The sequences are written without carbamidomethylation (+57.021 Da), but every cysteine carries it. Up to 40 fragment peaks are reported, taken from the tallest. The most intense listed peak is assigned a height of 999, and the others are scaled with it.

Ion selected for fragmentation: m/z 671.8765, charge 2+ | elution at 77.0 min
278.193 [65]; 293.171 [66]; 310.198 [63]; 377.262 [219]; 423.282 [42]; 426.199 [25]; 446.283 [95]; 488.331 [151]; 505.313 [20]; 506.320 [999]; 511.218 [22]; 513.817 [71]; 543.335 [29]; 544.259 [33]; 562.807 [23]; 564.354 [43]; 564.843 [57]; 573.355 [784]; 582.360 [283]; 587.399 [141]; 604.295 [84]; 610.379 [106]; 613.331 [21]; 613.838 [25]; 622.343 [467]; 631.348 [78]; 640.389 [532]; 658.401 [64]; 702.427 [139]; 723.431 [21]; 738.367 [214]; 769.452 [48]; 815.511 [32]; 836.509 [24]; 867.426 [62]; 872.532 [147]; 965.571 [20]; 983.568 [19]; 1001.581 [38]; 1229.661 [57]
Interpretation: IGGNEGIDVPIPR(+6)
Confidence: fairly high
Mods: a heavy SILAC label on R13
Precursor mass error: +2.7 ppm
Matched intensity: 15%
Backbone bonds with an ion: 8 of 12
Protein's organism: Homo sapiens
Explained peaks:
278.193 [65] y2; 293.171 [66] unknown; 310.198 [63] unknown; 377.262 [219] unknown; 423.282 [42] unknown; 426.199 [25] unknown; 446.283 [95] unknown; 488.331 [151] y4; 505.313 [20] unknown; 506.320 [999] unknown; 511.218 [22] b6-NH3; 513.817 [71] unknown; 543.335 [29] unknown; 544.259 [33] unknown; 562.807 [23] unknown; 564.354 [43] unknown; 564.843 [57] unknown; 573.355 [784] unknown; 582.360 [283] unknown; 587.399 [141] y5; 604.295 [84] unknown; 610.379 [106] unknown; 613.331 [21] unknown; 613.838 [25] unknown; 622.343 [467] unknown; 631.348 [78] unknown; 640.389 [532] unknown; 658.401 [64] unknown; 702.427 [139] y6; 723.431 [21] unknown; 738.367 [214] unknown; 769.452 [48] unknown; 815.511 [32] y7; 836.509 [24] unknown; 867.426 [62] unknown; 872.532 [147] y8; 965.571 [20] unknown; 983.568 [19] y9-H2O; 1001.581 [38] y9; 1229.661 [57] y12

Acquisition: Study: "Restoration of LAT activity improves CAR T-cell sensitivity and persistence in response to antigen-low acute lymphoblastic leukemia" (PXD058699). Species sampled: Homo sapiens. Experimental condition: strain: Jurkat (CD22BBz CAR clone) co-incubated with NALM6; material: cells; time: 15 min co-incubation; extract: phosphopeptides (TiO2 and Fe-NTA enrichment); fraction: high pH fraction 11. The peptides come from proteins digested with trypsin. Instrument: Q Exactive HF-X; fragmentation: HCD.